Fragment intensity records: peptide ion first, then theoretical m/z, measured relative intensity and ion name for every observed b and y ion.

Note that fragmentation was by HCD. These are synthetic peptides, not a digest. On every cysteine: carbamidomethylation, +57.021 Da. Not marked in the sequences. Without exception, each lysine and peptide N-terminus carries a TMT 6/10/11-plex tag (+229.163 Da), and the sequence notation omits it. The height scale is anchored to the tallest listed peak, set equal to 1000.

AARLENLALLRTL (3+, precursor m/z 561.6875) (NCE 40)
m/z 132.102 (I=110) "y1",
m/z 233.150 (I=210) "y2",
m/z 264.676 (I=290) "b3²⁺",
m/z 301.207 (I=130) "b1",
m/z 321.218 (I=30) "b4²⁺",
m/z 372.244 (I=300) "b2",
m/z 385.740 (I=310) "b5²⁺",
m/z 389.251 (I=170) "y3",
m/z 442.761 (I=400) "b6²⁺",
m/z 499.303 (I=360) "b7²⁺",
m/z 502.335 (I=330) "y4",
m/z 521.816 (I=30) "y9²⁺",
m/z 534.822 (I=1000) "b8²⁺",
m/z 578.358 (I=40) "y10²⁺",
m/z 591.364 (I=720) "b9²⁺",
m/z 615.419 (I=370) "y5",
m/z 647.906 (I=260) "b10²⁺",
m/z 656.409 (I=160) "y11²⁺",
m/z 686.456 (I=600) "y6",
m/z 691.928 (I=30) "y12²⁺",
m/z 799.540 (I=160) "y7",
m/z 913.583 (I=200) "y8",
m/z 997.599 (I=30) "b7",
m/z 1042.625 (I=90) "y9",
m/z 1068.636 (I=100) "b8",
m/z 1155.710 (I=80) "y10",
m/z 1181.720 (I=50) "b9"

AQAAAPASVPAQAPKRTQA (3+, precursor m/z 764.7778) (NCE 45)
m/z 301.207 (I=340) "b1",
m/z 429.266 (I=460) "b2",
m/z 465.290 (I=40) "y6²⁺",
m/z 475.262 (I=40) "y4",
m/z 500.303 (I=670) "b3",
m/z 571.340 (I=1000) "b4",
m/z 642.377 (I=980) "b5",
m/z 648.883 (I=110) "y10²⁺",
m/z 698.417 (I=40) "y11²⁺",
m/z 739.430 (I=40) "b6",
m/z 810.467 (I=110) "b7",
m/z 897.499 (I=90) "b8",
m/z 929.573 (I=100) "y6",
m/z 996.568 (I=40) "b9",
m/z 1000.610 (I=70) "y7",
m/z 1128.669 (I=30) "y8",
m/z 1296.759 (I=270) "y10",
m/z 1482.859 (I=30) "y12",
m/z 1650.949 (I=30) "y14"

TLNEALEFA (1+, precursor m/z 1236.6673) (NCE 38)
m/z 237.123 (I=20) "y2",
m/z 331.218 (I=640) "b1",
m/z 444.302 (I=340) "b2",
m/z 558.345 (I=520) "b3",
m/z 687.387 (I=1000) "b4",
m/z 758.425 (I=780) "b5",
m/z 871.509 (I=280) "b6",
m/z 1000.551 (I=210) "b7",
m/z 1147.620 (I=20) "b8"

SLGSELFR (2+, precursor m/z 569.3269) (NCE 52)
m/z 175.119 (I=1000) "y1",
m/z 317.202 (I=500) "b1",
m/z 322.187 (I=130) "y2",
m/z 430.286 (I=200) "b2",
m/z 435.271 (I=150) "y3",
m/z 487.308 (I=340) "b3",
m/z 564.314 (I=20) "y4",
m/z 574.340 (I=380) "b4",
m/z 651.346 (I=10) "y5",
m/z 703.382 (I=230) "b5",
m/z 708.367 (I=40) "y6",
m/z 821.452 (I=20) "y7"

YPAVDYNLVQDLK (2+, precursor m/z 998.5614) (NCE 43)
m/z 376.276 (I=540) "y1",
m/z 393.234 (I=1000) "b1",
m/z 489.360 (I=740) "y2",
m/z 490.286 (I=140) "b2",
m/z 561.323 (I=290) "b3",
m/z 604.387 (I=190) "y3",
m/z 660.392 (I=100) "b4",
m/z 732.445 (I=180) "y4",
m/z 775.419 (I=290) "b5",
m/z 831.514 (I=110) "y5",
m/z 938.482 (I=50) "b6",
m/z 944.598 (I=40) "y6",
m/z 1052.525 (I=120) "b7",
m/z 1058.641 (I=30) "y7",
m/z 1165.609 (I=30) "b8",
m/z 1221.704 (I=20) "y8",
m/z 1264.677 (I=10) "b9",
m/z 1336.731 (I=10) "y9",
m/z 1603.889 (I=10) "y12"

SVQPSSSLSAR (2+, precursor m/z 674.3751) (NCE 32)
m/z 175.119 (I=370) "y1",
m/z 246.156 (I=40) "y2",
m/z 317.202 (I=390) "b1",
m/z 333.188 (I=50) "y3",
m/z 416.271 (I=450) "b2",
m/z 446.272 (I=40) "y4",
m/z 533.304 (I=50) "y5",
m/z 544.329 (I=1000) "b3",
m/z 620.336 (I=60) "y6",
m/z 641.382 (I=30) "b4",
m/z 707.368 (I=70) "y7",
m/z 728.414 (I=120) "b5",
m/z 804.421 (I=970) "y8",
m/z 815.446 (I=100) "b6",
m/z 902.478 (I=220) "b7",
m/z 932.480 (I=380) "y9",
m/z 1015.562 (I=140) "b8",
m/z 1031.548 (I=320) "y10",
m/z 1102.594 (I=140) "b9",
m/z 1173.631 (I=160) "b10"